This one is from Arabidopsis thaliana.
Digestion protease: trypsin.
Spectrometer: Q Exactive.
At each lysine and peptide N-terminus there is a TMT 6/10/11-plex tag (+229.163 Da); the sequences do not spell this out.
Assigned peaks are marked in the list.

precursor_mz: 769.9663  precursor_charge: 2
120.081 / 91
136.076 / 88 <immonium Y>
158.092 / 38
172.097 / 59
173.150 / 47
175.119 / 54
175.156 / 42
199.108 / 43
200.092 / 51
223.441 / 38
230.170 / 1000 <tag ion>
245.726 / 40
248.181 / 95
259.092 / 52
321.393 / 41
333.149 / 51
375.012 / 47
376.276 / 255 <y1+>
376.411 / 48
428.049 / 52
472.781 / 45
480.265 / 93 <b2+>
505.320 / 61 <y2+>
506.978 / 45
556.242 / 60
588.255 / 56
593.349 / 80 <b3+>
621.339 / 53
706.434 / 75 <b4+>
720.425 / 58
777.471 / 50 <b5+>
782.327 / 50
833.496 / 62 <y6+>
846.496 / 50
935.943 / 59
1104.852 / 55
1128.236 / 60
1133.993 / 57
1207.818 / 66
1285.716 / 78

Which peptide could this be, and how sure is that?
#1 SYLIAISGEK | 0.99

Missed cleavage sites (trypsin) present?
There are none.

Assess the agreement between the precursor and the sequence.
We calculate m/z 769.9633, so the error is +3.8 ppm.

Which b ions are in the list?
b2, b3, b4 and b5.